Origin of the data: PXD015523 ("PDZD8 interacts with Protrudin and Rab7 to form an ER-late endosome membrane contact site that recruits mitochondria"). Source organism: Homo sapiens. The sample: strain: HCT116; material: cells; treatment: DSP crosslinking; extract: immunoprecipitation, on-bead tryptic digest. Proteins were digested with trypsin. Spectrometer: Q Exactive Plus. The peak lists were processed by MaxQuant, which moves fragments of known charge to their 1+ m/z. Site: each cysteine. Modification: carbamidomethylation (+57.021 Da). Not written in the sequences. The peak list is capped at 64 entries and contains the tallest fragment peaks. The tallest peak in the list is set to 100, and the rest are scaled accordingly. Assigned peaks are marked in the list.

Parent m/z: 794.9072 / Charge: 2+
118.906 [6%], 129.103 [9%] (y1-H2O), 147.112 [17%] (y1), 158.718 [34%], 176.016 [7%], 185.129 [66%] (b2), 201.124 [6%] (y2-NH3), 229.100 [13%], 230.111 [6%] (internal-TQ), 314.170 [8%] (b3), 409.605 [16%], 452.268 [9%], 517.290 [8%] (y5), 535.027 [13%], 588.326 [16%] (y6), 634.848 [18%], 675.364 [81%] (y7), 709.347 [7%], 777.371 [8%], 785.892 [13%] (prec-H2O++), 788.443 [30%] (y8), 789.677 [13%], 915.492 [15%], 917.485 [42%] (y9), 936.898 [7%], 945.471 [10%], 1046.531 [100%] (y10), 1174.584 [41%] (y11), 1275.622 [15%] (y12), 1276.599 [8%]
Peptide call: LAETQEEISAEVAAK (prob. 0.99)
PTMs: none; Chemical formula: C67H113N17O27; Calculated monoisotopic mass: 1587.7992 Da; Precursor error: +0.4 ppm; Intensity explained: 71%